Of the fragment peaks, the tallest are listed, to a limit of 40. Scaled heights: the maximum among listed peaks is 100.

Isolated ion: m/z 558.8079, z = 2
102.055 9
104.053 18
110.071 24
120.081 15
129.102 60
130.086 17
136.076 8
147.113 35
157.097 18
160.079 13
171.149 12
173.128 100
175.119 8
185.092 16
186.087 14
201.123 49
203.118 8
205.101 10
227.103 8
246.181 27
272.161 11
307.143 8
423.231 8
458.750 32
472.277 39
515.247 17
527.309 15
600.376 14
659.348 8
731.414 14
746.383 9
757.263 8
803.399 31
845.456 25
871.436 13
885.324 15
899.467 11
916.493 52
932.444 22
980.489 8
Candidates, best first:
  SLANMKPEVK 99%
Mods: none | Elemental formula: C48H85N13O15S | Monoisotopic mass: 1115.6009 Da | Mass error: +0.3 ppm | Source protein: OmpA family protein (DWX27_06550, A0A3E4I2T6) | Residues: 265-274 | Organism: Bacteroides intestinalis | Neutral mass: 1115.601 Da | Order taken from the database: S1-L2, P7-E8
Explained peaks: 173.128: a2 | 129.102: y1-H2O | 916.493: y8 | 201.123: b2 | 472.277: y4 | 147.113: y1 | 458.750: y8(2+) | 246.181: y2 | 845.456: y7 | 104.053: Imm-M | 130.086: y1-NH3 | 186.087: int AN | 731.414: y6 | 600.376: y5 | 871.436: b8 | 899.467: y8-NH3 | 272.161: b3 | 102.055: Imm-E | 423.231: y7(2+) | 227.103: int PE

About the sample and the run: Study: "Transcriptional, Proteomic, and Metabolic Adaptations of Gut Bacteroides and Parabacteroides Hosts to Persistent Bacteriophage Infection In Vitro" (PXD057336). The protease used was trypsin. Fragmentation was carried out by HCD, with Orbitrap Exploris 480 as the instrument.